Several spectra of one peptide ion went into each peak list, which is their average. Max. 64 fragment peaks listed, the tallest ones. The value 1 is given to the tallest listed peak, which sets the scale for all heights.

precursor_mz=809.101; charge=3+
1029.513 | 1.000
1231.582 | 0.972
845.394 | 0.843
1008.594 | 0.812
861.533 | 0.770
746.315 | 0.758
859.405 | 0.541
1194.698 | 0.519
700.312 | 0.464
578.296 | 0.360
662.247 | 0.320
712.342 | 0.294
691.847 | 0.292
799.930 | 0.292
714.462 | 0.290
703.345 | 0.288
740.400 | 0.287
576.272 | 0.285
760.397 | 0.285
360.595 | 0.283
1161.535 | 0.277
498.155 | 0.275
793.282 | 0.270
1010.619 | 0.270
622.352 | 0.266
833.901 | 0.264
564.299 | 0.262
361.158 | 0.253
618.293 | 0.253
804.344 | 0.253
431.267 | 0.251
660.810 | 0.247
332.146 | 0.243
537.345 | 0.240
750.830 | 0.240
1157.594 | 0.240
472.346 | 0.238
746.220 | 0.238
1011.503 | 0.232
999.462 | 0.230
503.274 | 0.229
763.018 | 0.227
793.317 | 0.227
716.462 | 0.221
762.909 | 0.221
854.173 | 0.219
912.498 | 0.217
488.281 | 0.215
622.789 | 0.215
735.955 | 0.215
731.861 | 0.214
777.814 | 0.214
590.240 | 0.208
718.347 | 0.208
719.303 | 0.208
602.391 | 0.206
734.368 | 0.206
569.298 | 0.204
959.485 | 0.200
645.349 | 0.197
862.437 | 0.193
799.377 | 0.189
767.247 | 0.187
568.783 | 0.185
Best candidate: VGPVYDDVLAMAWFFLELIVK - 90%
Mods: none; Formula: C119H177N23O29S; Monoisotopic mass: 2424.2803 Da; Order not shown by the fragments: V1-D7, L9-A10, M11-A12, L16-E17, L18-K21
Matched peaks:
431.267 → y7++
472.346 → y4
503.274 → FLEL internal
590.240 → PVYDD internal
714.462 → y6
746.315 → b7
845.394 → b8
861.533 → y7
1008.594 → y8
1011.503 → b10-H2O
1029.513 → b10
1194.698 → y9
1231.582 → b12

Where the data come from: Sample organism: Zea mays. Ions fragmented via CID.